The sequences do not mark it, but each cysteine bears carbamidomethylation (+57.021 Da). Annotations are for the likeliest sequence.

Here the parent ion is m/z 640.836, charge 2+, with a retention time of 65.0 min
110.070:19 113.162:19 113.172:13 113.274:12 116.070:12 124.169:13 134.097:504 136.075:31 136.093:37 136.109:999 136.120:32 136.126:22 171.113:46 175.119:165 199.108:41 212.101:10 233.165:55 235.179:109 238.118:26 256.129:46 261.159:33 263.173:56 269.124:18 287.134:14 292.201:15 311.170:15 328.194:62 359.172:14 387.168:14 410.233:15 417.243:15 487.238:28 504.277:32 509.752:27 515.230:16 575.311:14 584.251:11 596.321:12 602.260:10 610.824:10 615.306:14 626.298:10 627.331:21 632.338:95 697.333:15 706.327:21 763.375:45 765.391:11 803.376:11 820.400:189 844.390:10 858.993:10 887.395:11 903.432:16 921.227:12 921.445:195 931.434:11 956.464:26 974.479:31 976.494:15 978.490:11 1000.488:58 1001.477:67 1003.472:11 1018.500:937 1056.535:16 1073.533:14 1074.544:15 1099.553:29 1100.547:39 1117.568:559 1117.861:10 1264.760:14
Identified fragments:
mz,ion
136.109,a1
1018.500,y10
1117.568,y11
921.445,y9
820.400,y8
175.119,y1
235.179,a2
632.338,y6
1001.477,y10-NH3
1000.488,y10-H2O
263.173,b2
256.129,int(PTG)
171.113,int(PT-CO)
763.375,y7
199.108,int(PT)
1100.547,y11-NH3
504.277,y4
1099.553,y11-H2O
509.752,y10²⁺
238.118,int(PTG-H2O)
515.230,int(PTGMGA)
903.432,y9-H2O
417.243,y3
575.311,y5
387.168,int(PTGM)
615.306,y6-NH3
287.134,y2-NH3
803.376,y8-NH3
First choice: [Dimethyl:2H(4)]-MVPTGMGASLER
Confidence: 90%
PTMs: a deuterated dimethyl label on the N-terminus; Molecular formula: C53H89[2H]4N15O17S2; Calculated monoisotopic mass: 1279.6566 Da; Cleavages seen: 10 of 11; Protein match: Heterogeneous nuclear ribonucleoprotein M (Hnrnpm, Q9D0E1); Residues: 531-542; Measured neutral mass: 1279.657 Da

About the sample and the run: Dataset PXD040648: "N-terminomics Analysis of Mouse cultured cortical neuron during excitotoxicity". The sample derives from Mus musculus. The study asks which neuronal proteins are proteolytically processed during glutamate-induced excitotoxicity, using N-terminomics (TAILS) on cultured mouse cortical neurons. Untreated neurons and neurons treated with 100 µM glutamate, with or without 20 µM calpeptin, for 30 or 240 min were differentially dimethyl-labelled and combined 1:1, in three biological replicates. These runs appear to be fractions of a calpeptin plus glutamate, 240 min, replicate 3 mix. The sample: strain: C57BL/6; material: primary cortical neurons (embryonic, 7 days in vitro); medium: neurobasal medium with B27; extract: N-terminal peptide enrichment (TAILS); fraction: fraction 2. Peptides were generated by digestion with trypsin. Instrument used: LTQ Orbitrap. Fragmentation used: HCD.